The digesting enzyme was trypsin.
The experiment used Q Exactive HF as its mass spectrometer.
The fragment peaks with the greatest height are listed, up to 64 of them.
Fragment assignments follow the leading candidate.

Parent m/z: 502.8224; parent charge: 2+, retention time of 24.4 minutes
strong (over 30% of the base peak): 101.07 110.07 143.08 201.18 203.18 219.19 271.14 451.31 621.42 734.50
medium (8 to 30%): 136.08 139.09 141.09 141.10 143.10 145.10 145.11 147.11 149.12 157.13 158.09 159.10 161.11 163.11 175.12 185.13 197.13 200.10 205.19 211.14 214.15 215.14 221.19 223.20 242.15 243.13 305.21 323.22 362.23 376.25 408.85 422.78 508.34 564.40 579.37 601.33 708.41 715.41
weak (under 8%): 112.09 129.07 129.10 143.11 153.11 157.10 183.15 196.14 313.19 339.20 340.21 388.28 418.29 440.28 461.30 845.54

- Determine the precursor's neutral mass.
  Multiplying (m/z − 1.00728) by 2 gives a neutral mass of 1003.630 Da.

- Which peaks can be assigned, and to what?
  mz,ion
101.07,immonium Q
143.08,b2
271.14,b3
305.21,whole tag
313.19,int. AQL
451.31,y1
564.40,y2
621.42,y3
734.50,y4
845.54,y5-NH3

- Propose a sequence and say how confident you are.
  - AAQLGLK[iTRAQ8plex] (prob. 0.98)

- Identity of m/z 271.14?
  m/z 271.14 is identified as b3, representing the first 3 residues (AAQ), charge 1+.

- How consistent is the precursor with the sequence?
  The calculated m/z is 502.8239, so the error is -3.0 ppm.